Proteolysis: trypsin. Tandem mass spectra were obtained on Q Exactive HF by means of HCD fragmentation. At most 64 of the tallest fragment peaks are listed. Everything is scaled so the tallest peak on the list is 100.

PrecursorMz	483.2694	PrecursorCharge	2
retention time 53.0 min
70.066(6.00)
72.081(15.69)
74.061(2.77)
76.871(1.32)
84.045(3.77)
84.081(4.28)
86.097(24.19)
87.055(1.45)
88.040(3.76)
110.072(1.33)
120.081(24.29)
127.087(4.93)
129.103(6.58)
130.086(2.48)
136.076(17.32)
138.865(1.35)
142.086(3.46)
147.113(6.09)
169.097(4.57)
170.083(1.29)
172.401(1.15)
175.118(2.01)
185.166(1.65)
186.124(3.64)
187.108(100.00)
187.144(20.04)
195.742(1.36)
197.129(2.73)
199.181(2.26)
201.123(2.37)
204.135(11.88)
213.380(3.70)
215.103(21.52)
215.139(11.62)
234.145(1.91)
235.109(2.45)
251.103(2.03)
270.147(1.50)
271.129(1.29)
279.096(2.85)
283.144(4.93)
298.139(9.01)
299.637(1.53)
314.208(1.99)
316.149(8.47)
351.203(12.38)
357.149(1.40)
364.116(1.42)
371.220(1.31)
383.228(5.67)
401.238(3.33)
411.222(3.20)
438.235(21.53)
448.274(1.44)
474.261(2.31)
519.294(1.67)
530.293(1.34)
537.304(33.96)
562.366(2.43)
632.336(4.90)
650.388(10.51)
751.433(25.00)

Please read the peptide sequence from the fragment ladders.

The precursor ion (m/z 483.2694, charge 2+) has a neutral mass of 964.524 Da.

y series | from C-terminus | start H2O + H+ (19.018):
y1 147.113: +128.095 = K
y2 204.135: +57.022 = G
y3 351.203: +147.068 = F
y4 438.235: +87.032 = S
y5 537.304: +99.069 = V
y6 650.388: +113.084 = L/I
y7 751.433: +101.045 = T
MH+ - last y ion: 214.10 = a gap that may be D + V (this step gives no order)

Start at 1.007 (a proton) and follow the b series from the N-terminus:
b2 215.103: +214.096 = a gap that may be D + V (this step gives no order)
b3 316.149: +101.046 = T

Putting the steps together: {214.096}TLVSFGK. This is not a full sequence. Mass does not tell L from I, so L stands for either.

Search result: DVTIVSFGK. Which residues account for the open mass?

214.096 = DV (calculated 214.095)
Peptide mass: 964.523 Da (calculated).

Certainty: 99%
Matched peaks: 147.113: y1, 204.135: y2, 351.203: y3, 438.235: y4, 537.304: y5, 650.388: y6, 751.433: y7, 215.103: b2, 316.149: b3, 129.103: y1-H2O, 130.086: y1-NH3, 186.124: y2-H2O, 519.294: y5-H2O, 298.139: b3-H2O, 411.222: b4-H2O, 88.040: a1, 187.108: a2, 474.261: prec-H2O^2, 187.144: internal-TI-CO, 197.129: internal-TI-H2O, 201.123: internal-VT, 215.139: internal-TI, 235.109: internal-SF, 314.208: internal-VTI, 401.238: internal-TIVS, 72.081: immonium V, 74.061: immonium T, 84.081: immonium K-NH3, 86.097: immonium L/I, 120.081: immonium F